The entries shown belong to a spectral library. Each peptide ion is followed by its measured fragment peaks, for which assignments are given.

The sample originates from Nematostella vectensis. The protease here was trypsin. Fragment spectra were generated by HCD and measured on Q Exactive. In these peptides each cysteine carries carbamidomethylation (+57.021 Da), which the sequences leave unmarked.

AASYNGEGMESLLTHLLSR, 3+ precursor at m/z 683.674
mz:1356.725, relInt:8, annotation:y(12)+
mz:1181.741, relInt:2
mz:1169.660, relInt:4
mz:1168.677, relInt:10, annotation:y(10)+
mz:1068.656, relInt:14
mz:1041.620, relInt:2
mz:1039.630, relInt:19, annotation:y(9)+
mz:955.572, relInt:34
mz:953.973, relInt:4, annotation:y(17)++
mz:952.589, relInt:8, annotation:y(8)+
mz:945.465, relInt:1, annotation:y(17)-NH3++
mz:910.452, relInt:4, annotation:y(16)++
mz:902.448, relInt:2
mz:875.005, relInt:6
mz:839.508, relInt:23, annotation:y(7)+
mz:829.411, relInt:11
mz:828.921, relInt:22, annotation:y(15)++
mz:820.905, relInt:10, annotation:y(15)-NH3++ M+1
mz:820.410, relInt:9, annotation:y(15)-NH3++
mz:811.899, relInt:2
mz:811.399, relInt:2
mz:808.501, relInt:22
mz:771.898, relInt:17, annotation:y(14)++
mz:763.392, relInt:1, annotation:y(14)-NH3++
mz:743.388, relInt:5, annotation:y(13)++
mz:741.465, relInt:2
mz:726.424, relInt:29, annotation:y(6)+
mz:709.435, relInt:100
mz:678.866, relInt:20, annotation:y(12)++
mz:669.860, relInt:2, annotation:y(12)-H2O++
mz:650.353, relInt:5, annotation:y(11)++
mz:625.378, relInt:18, annotation:y(5)+
mz:585.339, relInt:2
mz:575.833, relInt:2, annotation:y(10)-H2O++
mz:573.195, relInt:1
mz:558.364, relInt:6
mz:552.316, relInt:1
mz:544.349, relInt:11
mz:520.317, relInt:7, annotation:y(9)++
mz:516.355, relInt:2
mz:513.313, relInt:8
mz:496.286, relInt:4
mz:488.318, relInt:12, annotation:y(4)+
mz:473.314, relInt:2
mz:445.277, relInt:9
mz:431.267, relInt:8
mz:419.159, relInt:1
mz:411.297, relInt:11
mz:403.270, relInt:1
mz:400.260, relInt:1
mz:397.281, relInt:2
mz:375.235, relInt:8, annotation:y(3)+
mz:374.242, relInt:6
mz:365.183, relInt:1
mz:360.229, relInt:2
mz:347.172, relInt:6
mz:347.134, relInt:1
mz:339.204, relInt:1
mz:335.133, relInt:1, annotation:internal YNG
mz:332.196, relInt:2
mz:329.221, relInt:2
mz:318.180, relInt:5
mz:313.192, relInt:2, annotation:y(5)++
mz:304.129, relInt:2
mz:301.113, relInt:2, annotation:internal NGE
mz:299.135, relInt:1
mz:298.212, relInt:33
mz:284.088, relInt:1
mz:278.116, relInt:4
mz:262.150, relInt:9, annotation:y(2)+
mz:261.159, relInt:6
mz:253.191, relInt:5
mz:251.103, relInt:7
mz:244.093, relInt:5, annotation:internal GEG
mz:233.165, relInt:2
mz:233.093, relInt:2
mz:230.114, relInt:9, annotation:b(3)+
mz:227.175, relInt:5
mz:223.108, relInt:30
mz:215.139, relInt:2
mz:212.103, relInt:6, annotation:b(3)-H2O+
mz:205.097, relInt:1
mz:201.124, relInt:1
mz:199.181, relInt:2
mz:197.128, relInt:2
mz:187.144, relInt:2
mz:187.071, relInt:4
mz:185.128, relInt:23
mz:185.092, relInt:2
mz:178.086, relInt:1
mz:175.119, relInt:9, annotation:y(1)+
mz:173.128, relInt:2
mz:172.071, relInt:2
mz:161.074, relInt:2
mz:159.091, relInt:2
mz:159.076, relInt:2
mz:157.134, relInt:12
mz:147.112, relInt:2
mz:143.081, relInt:15, annotation:b(2)+
mz:141.065, relInt:1
Match probability: 99%

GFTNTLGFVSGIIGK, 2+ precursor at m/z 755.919
mz:1314.712, relInt:5
mz:1306.721, relInt:3
mz:1259.554, relInt:13
mz:1258.536, relInt:8
mz:1206.657, relInt:7
mz:1205.674, relInt:7
mz:1188.657, relInt:3, annotation:y(12)-NH3+
mz:1098.523, relInt:12
mz:1091.648, relInt:16, annotation:y(11)+
mz:1052.542, relInt:3
mz:1005.577, relInt:4
mz:990.598, relInt:35, annotation:y(10)+
mz:952.452, relInt:23
mz:951.451, relInt:17
mz:895.430, relInt:10
mz:894.430, relInt:3
mz:877.513, relInt:100, annotation:y(9)+
mz:820.498, relInt:19, annotation:y(8)+
mz:794.438, relInt:22
mz:779.404, relInt:15
mz:776.425, relInt:4
mz:708.367, relInt:11
mz:706.385, relInt:13
mz:674.392, relInt:9
mz:673.428, relInt:20, annotation:y(7)+
mz:661.395, relInt:3
mz:657.861, relInt:3
mz:646.393, relInt:7
mz:644.859, relInt:6, annotation:y(13)-H2O++
mz:617.296, relInt:11, annotation:b(6)-NH3+
mz:616.308, relInt:13, annotation:b(6)-H2O+
mz:599.283, relInt:9
mz:589.297, relInt:10
mz:574.355, relInt:36, annotation:y(6)+
mz:571.285, relInt:10
mz:566.333, relInt:3
mz:561.302, relInt:29
mz:549.321, relInt:5
mz:543.292, relInt:4
mz:537.322, relInt:5, annotation:y(11)-H2O++
mz:533.305, relInt:7
mz:521.235, relInt:7, annotation:b(5)+
mz:504.213, relInt:6, annotation:b(5)-NH3+
mz:503.221, relInt:11, annotation:b(5)-H2O+
mz:487.321, relInt:17, annotation:y(5)+
mz:487.260, relInt:3
mz:486.198, relInt:6
mz:470.232, relInt:3
mz:460.249, relInt:6
mz:448.216, relInt:3
mz:446.750, relInt:7
mz:446.247, relInt:4
mz:430.303, relInt:3, annotation:y(4)+
mz:402.175, relInt:8, annotation:b(4)-H2O+
mz:371.227, relInt:3, annotation:internal SGII
mz:371.176, relInt:3
mz:365.129, relInt:3
mz:364.234, relInt:12
mz:345.158, relInt:12
mz:317.218, relInt:54, annotation:y(3)+
mz:317.145, relInt:17, annotation:internal TNT
mz:308.107, relInt:6
mz:306.145, relInt:17, annotation:b(3)+
mz:304.161, relInt:3
mz:299.135, relInt:12, annotation:internal TNT-H2O
mz:288.134, relInt:10, annotation:b(3)-H2O+
mz:285.156, relInt:3
mz:280.164, relInt:7
mz:280.112, relInt:13
mz:274.121, relInt:7
mz:273.160, relInt:3
mz:261.123, relInt:6
mz:260.140, relInt:3
mz:258.145, relInt:6, annotation:internal SGI
mz:251.151, relInt:16
mz:249.123, relInt:8, annotation:internal FT
mz:246.126, relInt:12
mz:221.129, relInt:3, annotation:internal FT-CO
mz:216.098, relInt:31, annotation:internal TN
mz:211.144, relInt:3
mz:205.097, relInt:32, annotation:b(2)+
mz:204.134, relInt:54, annotation:y(2)+
mz:198.087, relInt:4, annotation:internal TN-H2O
mz:188.103, relInt:3, annotation:internal TN-CO
mz:187.144, relInt:8
mz:186.124, relInt:9, annotation:y(2)-H2O+
mz:185.091, relInt:3
mz:183.149, relInt:12
mz:177.102, relInt:44, annotation:a(2)+
mz:175.119, relInt:13
mz:171.113, relInt:3, annotation:internal LG
mz:169.134, relInt:3
mz:147.112, relInt:11, annotation:y(1)+
mz:136.076, relInt:3
mz:133.043, relInt:18
mz:130.086, relInt:6, annotation:y(1)-NH3+
mz:129.102, relInt:21, annotation:y(1)-H2O+
mz:120.081, relInt:67, annotation:F immonium
mz:116.071, relInt:3
mz:110.071, relInt:10
Match probability: 99%

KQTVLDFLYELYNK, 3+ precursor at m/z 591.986
mz:1237.654, relInt:2, annotation:b(10)+
mz:1108.615, relInt:2, annotation:b(9)+
mz:945.542, relInt:21, annotation:b(8)+
mz:942.487, relInt:10, annotation:y(7)+
mz:927.533, relInt:5, annotation:b(8)-H2O+
mz:907.492, relInt:1
mz:835.505, relInt:1
mz:832.454, relInt:61, annotation:b(7)+
mz:829.408, relInt:70, annotation:y(6)+
mz:814.442, relInt:8, annotation:b(7)-H2O+
mz:812.381, relInt:2, annotation:y(6)-NH3+
mz:804.455, relInt:5
mz:793.384, relInt:2
mz:787.431, relInt:2
mz:721.421, relInt:2
mz:689.371, relInt:2
mz:685.387, relInt:47, annotation:b(6)+
mz:667.357, relInt:14, annotation:b(11)-NH3++
mz:666.346, relInt:40, annotation:y(5)+
mz:648.340, relInt:9, annotation:y(5)-H2O+
mz:639.383, relInt:2
mz:632.333, relInt:2
mz:605.306, relInt:3
mz:595.321, relInt:2
mz:570.362, relInt:10, annotation:b(5)+
mz:570.272, relInt:1
mz:541.271, relInt:2
mz:537.304, relInt:32, annotation:y(4)+
mz:492.647, relInt:1
mz:492.224, relInt:6
mz:489.269, relInt:2, annotation:internal LDFL
mz:457.277, relInt:13, annotation:b(4)+
mz:442.263, relInt:1, annotation:internal QTVL
mz:435.198, relInt:1
mz:430.235, relInt:1
mz:424.219, relInt:34, annotation:y(3)+
mz:415.207, relInt:6, annotation:y(6)++
mz:406.197, relInt:23, annotation:internal LYE
mz:402.734, relInt:1
mz:392.182, relInt:2
mz:391.195, relInt:2, annotation:internal LYN
mz:389.182, relInt:3
mz:388.192, relInt:2
mz:376.187, relInt:5, annotation:internal LDF
mz:374.241, relInt:1
mz:372.189, relInt:2
mz:360.190, relInt:2
mz:358.213, relInt:1, annotation:b(3)+
mz:355.068, relInt:2
mz:350.431, relInt:1
mz:343.196, relInt:1, annotation:b(6)++
mz:330.182, relInt:2
mz:329.184, relInt:2, annotation:internal QTV
mz:312.153, relInt:1
mz:311.173, relInt:1, annotation:internal QTV-H2O
mz:306.160, relInt:6
mz:294.145, relInt:1
mz:293.113, relInt:31, annotation:internal YE
mz:286.150, relInt:2
mz:278.113, relInt:6, annotation:internal YN
mz:277.155, relInt:8, annotation:internal LY
mz:265.118, relInt:17, annotation:internal YE-CO
mz:263.104, relInt:2, annotation:internal DF
mz:261.156, relInt:43, annotation:y(2)+
mz:261.087, relInt:2
mz:257.161, relInt:3, annotation:b(2)+
mz:253.700, relInt:2
mz:249.160, relInt:12, annotation:internal LY-CO
mz:244.129, relInt:11, annotation:y(2)-NH3+
mz:243.133, relInt:5, annotation:internal EL
mz:240.133, relInt:2, annotation:b(2)-NH3+
mz:239.151, relInt:1, annotation:b(2)-H2O+
mz:235.108, relInt:5, annotation:internal DF-CO
mz:233.164, relInt:7
mz:233.092, relInt:2
mz:230.114, relInt:1, annotation:internal QT
mz:229.118, relInt:5, annotation:internal LD
mz:228.134, relInt:1
mz:226.119, relInt:13
mz:217.099, relInt:2
mz:215.139, relInt:2, annotation:internal EL-CO
mz:209.091, relInt:3
mz:202.086, relInt:2
mz:201.123, relInt:8, annotation:internal TV
mz:197.128, relInt:2
mz:183.112, relInt:2, annotation:internal TV-H2O
mz:175.119, relInt:7
mz:175.086, relInt:9
mz:173.128, relInt:5, annotation:internal TV-CO
mz:172.071, relInt:1
mz:159.092, relInt:6
mz:147.113, relInt:12, annotation:y(1)+
mz:147.045, relInt:2
mz:136.076, relInt:100, annotation:Y immonium
mz:133.043, relInt:2
mz:132.080, relInt:2
mz:130.086, relInt:8, annotation:y(1)-NH3+
mz:130.065, relInt:10
mz:129.102, relInt:40, annotation:y(1)-H2O+
mz:129.093, relInt:2
Match probability: 99%

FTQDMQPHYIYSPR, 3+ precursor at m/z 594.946
mz:1116.596, relInt:18
mz:1032.527, relInt:95, annotation:y(8)+
mz:968.477, relInt:17
mz:943.517, relInt:33
mz:942.502, relInt:22
mz:939.500, relInt:47
mz:935.471, relInt:16, annotation:y(7)+
mz:918.487, relInt:12
mz:881.403, relInt:10
mz:875.483, relInt:38
mz:871.417, relInt:24
mz:858.455, relInt:20
mz:857.465, relInt:10
mz:846.472, relInt:29
mz:818.473, relInt:12
mz:818.323, relInt:22
mz:800.313, relInt:14
mz:798.414, relInt:49, annotation:y(6)+
mz:770.370, relInt:31
mz:759.847, relInt:26, annotation:y(12)-NH3++ M+1
mz:759.347, relInt:25, annotation:y(12)-NH3++
mz:758.857, relInt:19, annotation:y(12)-H2O++
mz:747.428, relInt:56
mz:746.429, relInt:10
mz:731.293, relInt:11
mz:704.341, relInt:24
mz:703.827, relInt:26, annotation:y(11)++
mz:699.318, relInt:19
mz:660.386, relInt:12
mz:646.316, relInt:14, annotation:y(10)++
mz:641.373, relInt:10
mz:635.353, relInt:30, annotation:y(5)+
mz:598.368, relInt:28
mz:589.929, relInt:10
mz:586.322, relInt:11
mz:572.286, relInt:19, annotation:y(9)-NH3++
mz:571.792, relInt:11, annotation:y(9)-H2O++
mz:571.266, relInt:16
mz:570.295, relInt:20
mz:558.805, relInt:31
mz:550.274, relInt:13
mz:522.263, relInt:27, annotation:y(4)+
mz:516.766, relInt:52, annotation:y(8)++
mz:510.286, relInt:14
mz:506.238, relInt:16
mz:488.269, relInt:9
mz:484.743, relInt:20
mz:484.215, relInt:10
mz:472.265, relInt:83
mz:470.253, relInt:22
mz:468.239, relInt:27, annotation:y(7)++
mz:456.293, relInt:49
mz:429.239, relInt:14
mz:421.721, relInt:10
mz:418.266, relInt:17
mz:375.133, relInt:17, annotation:internal QDM
mz:373.713, relInt:9
mz:359.203, relInt:17, annotation:y(3)+
mz:358.105, relInt:12
mz:345.141, relInt:12, annotation:internal TQD
mz:319.198, relInt:31
mz:310.175, relInt:10
mz:298.139, relInt:25
mz:294.181, relInt:32
mz:286.139, relInt:37
mz:277.117, relInt:10
mz:272.171, relInt:10, annotation:y(2)+
mz:270.146, relInt:18
mz:260.106, relInt:16
mz:258.088, relInt:21
mz:249.123, relInt:26, annotation:b(2)+
mz:247.145, relInt:17
mz:244.093, relInt:16
mz:242.150, relInt:14
mz:238.119, relInt:10
mz:235.120, relInt:27
mz:232.112, relInt:10
mz:231.113, relInt:15, annotation:b(2)-H2O+
mz:230.114, relInt:16
mz:221.128, relInt:65, annotation:a(2)+
mz:219.149, relInt:49
mz:203.066, relInt:17
mz:201.123, relInt:14
mz:199.108, relInt:10
mz:187.072, relInt:23
mz:186.091, relInt:13
mz:185.092, relInt:22
mz:176.107, relInt:100
mz:175.119, relInt:23, annotation:y(1)+
mz:175.071, relInt:10
mz:171.113, relInt:15
mz:159.092, relInt:10
mz:159.077, relInt:15
mz:157.097, relInt:20
mz:153.077, relInt:16
mz:147.113, relInt:44
mz:136.076, relInt:58, annotation:Y immonium
mz:133.043, relInt:20
mz:130.086, relInt:28
mz:129.102, relInt:67
Match probability: 99%

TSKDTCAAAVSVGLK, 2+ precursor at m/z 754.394
mz:1320.691, relInt:2
mz:1260.653, relInt:2
mz:1248.580, relInt:2, annotation:b(13)+
mz:1192.593, relInt:11
mz:1191.608, relInt:24, annotation:y(12)+
mz:1133.573, relInt:2
mz:1132.556, relInt:4
mz:1110.471, relInt:2
mz:1076.560, relInt:11, annotation:y(11)+
mz:1049.442, relInt:3
mz:1017.540, relInt:3
mz:1005.474, relInt:3, annotation:b(10)+
mz:976.517, relInt:3
mz:975.529, relInt:12, annotation:y(10)+
mz:918.461, relInt:10
mz:906.389, relInt:2, annotation:b(9)+
mz:850.406, relInt:3
mz:817.374, relInt:2
mz:815.498, relInt:12, annotation:y(9)+
mz:805.382, relInt:24
mz:787.363, relInt:3
mz:764.314, relInt:3, annotation:b(7)+
mz:745.883, relInt:10, annotation:parent-NH3++
mz:745.366, relInt:13
mz:744.463, relInt:14, annotation:y(8)+
mz:732.378, relInt:2
mz:704.369, relInt:7, annotation:y(14)++ M+1
mz:703.864, relInt:7, annotation:y(14)++
mz:703.341, relInt:3
mz:689.286, relInt:2
mz:673.419, relInt:12, annotation:y(7)+
mz:660.355, relInt:25, annotation:y(13)++
mz:658.314, relInt:46
mz:641.290, relInt:7
mz:640.424, relInt:2
mz:640.313, relInt:3
mz:634.327, relInt:2
mz:630.829, relInt:6
mz:602.385, relInt:8, annotation:y(6)+
mz:590.252, relInt:4
mz:573.762, relInt:3
mz:550.275, relInt:2
mz:542.236, relInt:2
mz:533.257, relInt:3, annotation:b(5)+
mz:512.209, relInt:2
mz:503.316, relInt:18, annotation:y(5)+
mz:491.194, relInt:13
mz:432.263, relInt:2
mz:432.210, relInt:18, annotation:b(4)+
mz:416.286, relInt:4, annotation:y(4)+
mz:383.164, relInt:2
mz:376.165, relInt:4
mz:357.141, relInt:2
mz:339.132, relInt:2
mz:317.216, relInt:17, annotation:y(3)+
mz:317.184, relInt:3, annotation:b(3)+
mz:314.145, relInt:2
mz:307.106, relInt:2
mz:284.088, relInt:3
mz:272.172, relInt:2
mz:269.125, relInt:2
mz:266.080, relInt:3
mz:260.196, relInt:7, annotation:y(2)+
mz:248.070, relInt:12
mz:245.077, relInt:2
mz:244.129, relInt:6, annotation:internal SVG
mz:242.185, relInt:2, annotation:y(2)-H2O+
mz:226.118, relInt:7, annotation:internal SVG-H2O
mz:220.074, relInt:2
mz:218.149, relInt:2
mz:216.134, relInt:13
mz:213.161, relInt:2
mz:213.032, relInt:2
mz:209.092, relInt:2
mz:189.086, relInt:3, annotation:b(2)+
mz:185.166, relInt:6
mz:179.638, relInt:2
mz:161.092, relInt:2, annotation:a(2)+
mz:155.081, relInt:2
mz:147.113, relInt:22, annotation:y(1)+
mz:143.082, relInt:2
mz:140.047, relInt:13
mz:130.086, relInt:10, annotation:y(1)-NH3+
mz:129.102, relInt:100, annotation:y(1)-H2O+
mz:105.202, relInt:2
mz:105.066, relInt:11
Match probability: 99%